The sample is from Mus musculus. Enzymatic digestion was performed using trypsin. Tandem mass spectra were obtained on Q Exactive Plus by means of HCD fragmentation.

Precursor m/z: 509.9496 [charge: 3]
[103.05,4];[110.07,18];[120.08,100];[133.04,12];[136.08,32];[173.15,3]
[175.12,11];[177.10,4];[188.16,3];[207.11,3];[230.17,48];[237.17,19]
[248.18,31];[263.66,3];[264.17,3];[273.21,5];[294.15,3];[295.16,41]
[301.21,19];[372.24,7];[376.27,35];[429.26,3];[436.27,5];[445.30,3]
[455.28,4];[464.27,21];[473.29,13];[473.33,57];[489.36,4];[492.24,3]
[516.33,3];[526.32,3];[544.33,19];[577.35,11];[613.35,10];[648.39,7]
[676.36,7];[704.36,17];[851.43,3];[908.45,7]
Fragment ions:
mz,ion
376.27,y1
473.33,y2
237.17,y2 2+
301.21,b1
372.24,b2
473.29,b3
544.33,b4
704.36,b5
851.43,b6
908.45,b7
455.28,b3-H2O
526.32,b4-H2O
273.21,a1
445.30,a3
516.33,a4
676.36,a5
120.08,imm(F)
133.04,imm(C(cam))
230.17,intact tag
Ranking: {"[+229.1629]-AATAC[+57.0215]FGFPK[+229.1629]": 0.99}
Molecular formula: C65[13C]8H112N14[15N]2O17S
Precursor error: -3.4 ppm
Bond coverage: 9 of 9
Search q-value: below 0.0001
Protein: tRNA (adenine(58)-N(1))-methyltransferase non-catalytic subunit TRM6 (Trmt6, Q8CE96)
Observed mass: 1526.827 Da
Order not fixed by the main ion series: none